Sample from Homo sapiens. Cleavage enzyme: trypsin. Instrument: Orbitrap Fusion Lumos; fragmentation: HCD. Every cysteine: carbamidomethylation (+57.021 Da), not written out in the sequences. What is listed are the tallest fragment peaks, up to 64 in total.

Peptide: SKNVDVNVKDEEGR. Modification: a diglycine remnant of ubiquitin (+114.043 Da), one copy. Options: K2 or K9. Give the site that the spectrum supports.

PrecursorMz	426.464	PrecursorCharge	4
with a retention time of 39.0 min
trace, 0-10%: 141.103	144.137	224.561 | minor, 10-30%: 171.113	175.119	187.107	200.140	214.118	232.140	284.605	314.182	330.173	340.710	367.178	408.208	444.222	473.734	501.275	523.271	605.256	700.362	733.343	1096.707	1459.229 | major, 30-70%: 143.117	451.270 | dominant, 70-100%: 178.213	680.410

K2, not K9, is consistent with y6++ at 367.178, y9++ at 523.271 and y6+ at 733.343. The modification resides on K2; written in full, SK[+114.0429]NVDVNVKDEEGR.

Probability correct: 99%
Marked peaks: 175.119 [y1+], 605.256 [y5+], 733.343 [y6+], 523.271 [y9++], 473.734 [y8++], 367.178 [y6++], 444.222 [b3+], 330.173 [b2+], 232.140 [y2+]